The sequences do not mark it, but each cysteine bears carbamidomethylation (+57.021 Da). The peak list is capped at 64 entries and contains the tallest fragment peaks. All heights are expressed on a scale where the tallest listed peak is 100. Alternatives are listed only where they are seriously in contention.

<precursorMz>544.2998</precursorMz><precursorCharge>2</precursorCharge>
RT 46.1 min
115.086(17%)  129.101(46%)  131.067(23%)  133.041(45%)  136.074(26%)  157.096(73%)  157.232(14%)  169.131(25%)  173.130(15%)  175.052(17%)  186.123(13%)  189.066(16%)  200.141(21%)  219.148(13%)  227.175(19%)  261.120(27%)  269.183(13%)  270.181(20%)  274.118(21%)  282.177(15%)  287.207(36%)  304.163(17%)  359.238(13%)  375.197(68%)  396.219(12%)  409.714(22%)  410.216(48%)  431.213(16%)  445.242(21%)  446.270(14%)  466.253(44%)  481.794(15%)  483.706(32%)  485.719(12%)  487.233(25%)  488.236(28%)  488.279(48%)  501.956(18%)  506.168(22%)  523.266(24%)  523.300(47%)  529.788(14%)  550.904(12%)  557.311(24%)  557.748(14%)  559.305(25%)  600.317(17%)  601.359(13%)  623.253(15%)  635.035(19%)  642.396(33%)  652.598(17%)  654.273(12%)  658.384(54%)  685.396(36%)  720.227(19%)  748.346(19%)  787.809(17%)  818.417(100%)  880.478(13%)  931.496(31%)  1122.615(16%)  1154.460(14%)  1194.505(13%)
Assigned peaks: 304.163 = y_2 | 375.197 = y_3 | 488.279 = y_4 | 601.359 = y_5 | 658.384 = y_6 | 818.417 = y_7 | 409.714 = y_7 2+ | 931.496 = y_8 | 466.253 = y_8 2+ | 157.096 = b_1 | 270.181 = b_2 | 487.233 = b_4 | 600.317 = b_5 | 129.101 = a_1 | 133.041 = imm. C(cam)
Suggested sequence: [Carbamyl]-LLCGLLAER
Posterior probability: 0.90
Next best: nothing close
PTMs: carbamylation on the N-terminus
Calculated mass: 1086.5856 Da
Precursor error: -0.5 ppm
Intensity explained: 39%
Bond coverage: 7 of 8
Measured neutral mass: 1086.585 Da
Residues the ladder does not order: E8-R9

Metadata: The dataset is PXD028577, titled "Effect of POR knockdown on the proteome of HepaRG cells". Organism: Homo sapiens. Sample conditions: strain: HepaRG; material: differentiated HepaRG cells. For digestion, trypsin was used. Run on 6550 iFunnel Q-TOF LC/MS.